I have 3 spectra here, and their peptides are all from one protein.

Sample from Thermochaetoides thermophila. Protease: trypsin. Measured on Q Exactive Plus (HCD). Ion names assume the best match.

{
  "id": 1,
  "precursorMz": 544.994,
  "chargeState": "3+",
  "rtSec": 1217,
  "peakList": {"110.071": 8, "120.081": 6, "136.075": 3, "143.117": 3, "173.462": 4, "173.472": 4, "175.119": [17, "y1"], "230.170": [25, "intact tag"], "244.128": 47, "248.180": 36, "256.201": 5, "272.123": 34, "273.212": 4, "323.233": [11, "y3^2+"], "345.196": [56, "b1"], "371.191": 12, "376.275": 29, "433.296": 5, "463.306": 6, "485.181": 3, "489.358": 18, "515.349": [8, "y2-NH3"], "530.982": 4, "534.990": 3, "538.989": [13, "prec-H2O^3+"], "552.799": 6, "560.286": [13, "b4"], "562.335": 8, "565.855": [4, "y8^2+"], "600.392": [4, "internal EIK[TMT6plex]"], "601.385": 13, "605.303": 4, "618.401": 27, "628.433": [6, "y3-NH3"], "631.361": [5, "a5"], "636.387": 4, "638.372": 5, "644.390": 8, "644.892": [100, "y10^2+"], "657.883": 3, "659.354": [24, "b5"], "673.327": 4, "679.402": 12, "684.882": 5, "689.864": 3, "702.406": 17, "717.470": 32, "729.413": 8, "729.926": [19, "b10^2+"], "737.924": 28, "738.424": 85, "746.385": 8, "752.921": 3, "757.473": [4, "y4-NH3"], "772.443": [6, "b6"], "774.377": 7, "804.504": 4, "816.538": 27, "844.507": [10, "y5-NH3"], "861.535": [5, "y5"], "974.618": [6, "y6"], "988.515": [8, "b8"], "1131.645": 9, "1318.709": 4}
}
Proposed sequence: [TMT6plex]-N[Deamidated]SAGVLSEIK[TMT6plex]R
Reliability: 0.99

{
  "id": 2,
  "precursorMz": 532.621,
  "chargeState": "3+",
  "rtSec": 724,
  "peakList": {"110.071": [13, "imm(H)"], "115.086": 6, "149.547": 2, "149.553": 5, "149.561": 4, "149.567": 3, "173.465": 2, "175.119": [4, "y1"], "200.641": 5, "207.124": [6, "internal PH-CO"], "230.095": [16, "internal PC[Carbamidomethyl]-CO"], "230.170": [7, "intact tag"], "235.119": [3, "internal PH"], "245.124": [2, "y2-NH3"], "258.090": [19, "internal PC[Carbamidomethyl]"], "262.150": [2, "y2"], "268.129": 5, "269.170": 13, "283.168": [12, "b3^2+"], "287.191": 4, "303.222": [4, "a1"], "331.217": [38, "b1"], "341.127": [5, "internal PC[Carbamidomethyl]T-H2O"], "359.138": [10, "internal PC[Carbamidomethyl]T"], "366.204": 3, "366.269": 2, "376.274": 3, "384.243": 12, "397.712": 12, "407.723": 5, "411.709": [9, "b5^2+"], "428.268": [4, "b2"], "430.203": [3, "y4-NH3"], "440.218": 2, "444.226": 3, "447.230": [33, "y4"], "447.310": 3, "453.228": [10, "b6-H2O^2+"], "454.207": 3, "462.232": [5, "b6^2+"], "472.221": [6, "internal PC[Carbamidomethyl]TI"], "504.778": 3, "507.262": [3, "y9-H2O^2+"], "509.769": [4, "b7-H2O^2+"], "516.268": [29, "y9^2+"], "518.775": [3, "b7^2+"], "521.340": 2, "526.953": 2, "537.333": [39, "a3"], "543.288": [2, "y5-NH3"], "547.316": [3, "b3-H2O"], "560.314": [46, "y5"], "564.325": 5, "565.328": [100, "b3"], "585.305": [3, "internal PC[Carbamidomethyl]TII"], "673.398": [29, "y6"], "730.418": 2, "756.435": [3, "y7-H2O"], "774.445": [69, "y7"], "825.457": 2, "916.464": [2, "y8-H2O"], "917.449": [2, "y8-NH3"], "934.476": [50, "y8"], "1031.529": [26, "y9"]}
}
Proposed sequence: [TMT6plex]-TPHPC[Carbamidomethyl]TIIGQSR
Reliability: 0.99

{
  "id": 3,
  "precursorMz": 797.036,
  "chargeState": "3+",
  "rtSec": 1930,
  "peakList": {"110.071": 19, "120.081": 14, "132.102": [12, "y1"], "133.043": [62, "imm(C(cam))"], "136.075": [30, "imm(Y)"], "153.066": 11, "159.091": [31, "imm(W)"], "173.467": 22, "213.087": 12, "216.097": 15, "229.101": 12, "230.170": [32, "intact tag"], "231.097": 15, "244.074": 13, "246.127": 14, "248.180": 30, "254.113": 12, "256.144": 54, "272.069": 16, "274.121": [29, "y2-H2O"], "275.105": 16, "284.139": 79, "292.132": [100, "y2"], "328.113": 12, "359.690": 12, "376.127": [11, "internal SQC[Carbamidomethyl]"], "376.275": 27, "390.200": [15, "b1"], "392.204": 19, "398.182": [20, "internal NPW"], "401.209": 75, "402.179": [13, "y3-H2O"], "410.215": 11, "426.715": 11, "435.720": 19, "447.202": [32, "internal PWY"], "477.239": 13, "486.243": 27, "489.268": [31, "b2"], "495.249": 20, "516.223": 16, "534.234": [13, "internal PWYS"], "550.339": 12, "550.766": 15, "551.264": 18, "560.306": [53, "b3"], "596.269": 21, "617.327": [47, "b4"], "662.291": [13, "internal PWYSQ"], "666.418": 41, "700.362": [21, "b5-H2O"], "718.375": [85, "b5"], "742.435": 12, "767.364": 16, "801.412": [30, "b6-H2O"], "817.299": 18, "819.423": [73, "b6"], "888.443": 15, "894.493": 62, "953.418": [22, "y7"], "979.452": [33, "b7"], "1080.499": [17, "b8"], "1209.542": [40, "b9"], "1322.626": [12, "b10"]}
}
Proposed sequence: [TMT6plex]-C[Carbamidomethyl]VAGTTC[Carbamidomethyl]TELNPWYSQC[Carbamidomethyl]L
Reliability: 0.90

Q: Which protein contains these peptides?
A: Glucanase (CTHT_0031000, G0S477, Chaetomium thermophilum).

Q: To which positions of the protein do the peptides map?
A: TPHPCTIIGQSR (245-256), NSAGVLSEIKR (314-324), CVAGTTCTELNPWYSQCL (513-530).

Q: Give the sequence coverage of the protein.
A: 8% of the protein: 41 of 530 residues.